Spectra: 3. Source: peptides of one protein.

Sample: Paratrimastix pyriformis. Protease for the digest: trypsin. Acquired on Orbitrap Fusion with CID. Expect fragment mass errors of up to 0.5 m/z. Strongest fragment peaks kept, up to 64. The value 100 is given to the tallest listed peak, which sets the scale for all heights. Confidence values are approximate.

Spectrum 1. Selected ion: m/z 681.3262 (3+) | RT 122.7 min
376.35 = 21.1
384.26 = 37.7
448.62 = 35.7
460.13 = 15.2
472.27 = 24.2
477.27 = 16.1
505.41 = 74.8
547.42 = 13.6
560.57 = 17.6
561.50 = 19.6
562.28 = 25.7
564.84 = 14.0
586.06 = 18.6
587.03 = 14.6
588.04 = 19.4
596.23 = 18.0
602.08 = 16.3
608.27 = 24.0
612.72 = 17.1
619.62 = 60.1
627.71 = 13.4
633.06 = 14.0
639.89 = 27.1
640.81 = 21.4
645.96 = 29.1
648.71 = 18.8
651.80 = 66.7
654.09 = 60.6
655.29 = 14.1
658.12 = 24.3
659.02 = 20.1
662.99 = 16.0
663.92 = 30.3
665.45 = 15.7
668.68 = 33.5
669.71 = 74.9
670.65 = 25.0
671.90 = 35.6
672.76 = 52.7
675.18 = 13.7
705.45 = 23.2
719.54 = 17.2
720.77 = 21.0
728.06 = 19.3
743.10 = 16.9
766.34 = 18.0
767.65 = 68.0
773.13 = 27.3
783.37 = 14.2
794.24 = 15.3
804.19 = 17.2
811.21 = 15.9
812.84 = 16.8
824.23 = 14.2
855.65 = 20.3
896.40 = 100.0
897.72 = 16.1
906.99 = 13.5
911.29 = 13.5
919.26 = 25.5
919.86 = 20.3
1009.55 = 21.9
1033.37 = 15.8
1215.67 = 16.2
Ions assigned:
896.40 b6
505.41 b7++
654.09 b4
619.62 b9++
562.28 b8++
919.26 y8
1009.55 b7
919.86 b14++
588.04 y5
728.06 b11++
804.19 y7
1033.37 y9
460.13 y4
655.29 b4 isotope
675.18 y6
Assignment: (tmt)-GYGFIELNDESQQQNA (secure)

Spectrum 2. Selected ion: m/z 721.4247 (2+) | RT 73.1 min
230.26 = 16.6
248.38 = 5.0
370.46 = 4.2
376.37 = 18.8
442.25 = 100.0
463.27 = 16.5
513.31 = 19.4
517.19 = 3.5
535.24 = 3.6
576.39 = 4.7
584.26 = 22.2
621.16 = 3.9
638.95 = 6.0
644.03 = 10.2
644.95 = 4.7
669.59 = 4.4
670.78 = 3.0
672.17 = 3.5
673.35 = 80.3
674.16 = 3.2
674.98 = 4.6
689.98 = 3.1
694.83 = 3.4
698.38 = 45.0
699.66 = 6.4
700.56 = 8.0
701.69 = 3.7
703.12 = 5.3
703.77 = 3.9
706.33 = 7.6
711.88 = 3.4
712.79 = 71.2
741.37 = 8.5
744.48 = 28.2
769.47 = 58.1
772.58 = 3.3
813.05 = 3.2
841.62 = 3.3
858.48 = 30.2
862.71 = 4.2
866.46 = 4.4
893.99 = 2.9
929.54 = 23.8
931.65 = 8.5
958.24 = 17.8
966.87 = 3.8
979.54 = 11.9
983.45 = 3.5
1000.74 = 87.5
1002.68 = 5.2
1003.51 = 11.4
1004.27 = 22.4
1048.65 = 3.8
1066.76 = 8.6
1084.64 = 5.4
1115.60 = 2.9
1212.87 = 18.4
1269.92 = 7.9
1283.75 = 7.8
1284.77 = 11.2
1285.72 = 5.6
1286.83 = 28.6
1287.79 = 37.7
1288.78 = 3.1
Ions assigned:
442.25 b2
1000.74 y8
673.35 y4
712.79 precursor-H2O++
769.47 b6
698.38 b5
858.48 y6
744.48 y5
929.54 y7
584.26 b4
513.31 b3
376.37 y1
463.27 y2
979.54 b8
1066.76 b9
741.37 a6
576.39 y3
866.46 b7
1048.65 b9-H2O
674.16 y4 isotope
1115.60 y9
Assignment: (tmt)-PDAANAPLSK(tmt) (secure)

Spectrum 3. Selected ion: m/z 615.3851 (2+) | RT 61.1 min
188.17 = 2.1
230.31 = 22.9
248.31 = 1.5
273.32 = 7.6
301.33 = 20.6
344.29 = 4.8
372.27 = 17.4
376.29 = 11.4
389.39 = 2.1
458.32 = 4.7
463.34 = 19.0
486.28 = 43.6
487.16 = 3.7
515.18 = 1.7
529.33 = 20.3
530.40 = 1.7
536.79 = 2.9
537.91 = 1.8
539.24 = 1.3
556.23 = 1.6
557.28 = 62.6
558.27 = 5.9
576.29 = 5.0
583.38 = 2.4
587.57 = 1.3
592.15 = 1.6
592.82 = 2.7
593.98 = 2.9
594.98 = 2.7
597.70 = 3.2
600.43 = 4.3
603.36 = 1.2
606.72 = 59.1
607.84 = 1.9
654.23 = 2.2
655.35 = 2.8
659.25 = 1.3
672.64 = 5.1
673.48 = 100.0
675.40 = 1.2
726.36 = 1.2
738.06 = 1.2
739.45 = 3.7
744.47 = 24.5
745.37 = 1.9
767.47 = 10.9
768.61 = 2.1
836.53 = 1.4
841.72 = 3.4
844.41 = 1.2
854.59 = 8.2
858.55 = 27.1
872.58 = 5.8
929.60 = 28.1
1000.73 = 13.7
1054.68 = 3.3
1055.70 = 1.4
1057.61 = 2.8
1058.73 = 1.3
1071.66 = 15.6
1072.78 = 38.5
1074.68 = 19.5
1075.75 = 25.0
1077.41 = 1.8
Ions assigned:
673.48 y4
557.28 b4
606.72 precursor-H2O++
486.28 b3
929.60 y7
858.55 y6
744.47 y5
301.33 b1
529.33 a4
463.34 y2
372.27 b2
376.29 y1
767.47 b6
854.59 b7
273.32 a1
558.27 b4 isotope
576.29 y3
344.29 a2
458.32 a3
739.45 a6
487.16 b3 isotope
768.61 b6 isotope
745.37 y5 isotope
836.53 b7-H2O
Assignment: (tmt)-AANAPLSK(tmt) (secure)

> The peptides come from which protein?
Glycine-rich RNA binding protein (PAPYR_9071, A0ABQ8U990).

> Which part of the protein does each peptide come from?
PDAANAPLSK (440-449), AANAPLSK (442-449), GYGFIELNDESQQQNA (491-506).

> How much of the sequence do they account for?
They cover 26 of 547 residues (5%).